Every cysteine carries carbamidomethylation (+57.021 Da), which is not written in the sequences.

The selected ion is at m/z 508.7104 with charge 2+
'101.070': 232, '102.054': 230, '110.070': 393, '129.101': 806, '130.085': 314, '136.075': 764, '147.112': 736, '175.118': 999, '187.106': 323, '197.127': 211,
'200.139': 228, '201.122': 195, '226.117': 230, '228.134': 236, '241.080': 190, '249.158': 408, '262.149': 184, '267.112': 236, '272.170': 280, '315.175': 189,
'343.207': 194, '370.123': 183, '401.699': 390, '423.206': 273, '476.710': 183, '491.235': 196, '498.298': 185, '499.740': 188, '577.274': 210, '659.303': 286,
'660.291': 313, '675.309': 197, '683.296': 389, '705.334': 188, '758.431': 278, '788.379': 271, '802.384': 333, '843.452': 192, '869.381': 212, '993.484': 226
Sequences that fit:
1. M[+15.9949]WEEYSR (near certain, 98%)
Mods: oxidation on M1
Molecular formula: C44H61N11O15S
Precursor error: -0.7 ppm
Share of listed intensity explained: 24%
Cleavages seen: 4 of 6
What each peak is: y1 175.118 | imm(Y) 136.075 | y5 683.296 | imm(E) 102.054 | y6 869.381 | y2 262.149 | prec-CH4SO(2+) 476.710

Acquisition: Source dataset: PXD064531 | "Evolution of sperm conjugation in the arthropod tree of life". Experimental condition: organism: Cuerna striata; material: spermatostyles (pooled from several males); extract: SDS-PAGE gel slice, in-gel tryptic digest; fraction: gel slice 3. The proteins underwent trypsin digestion. The measurements were made on Orbitrap Fusion Lumos.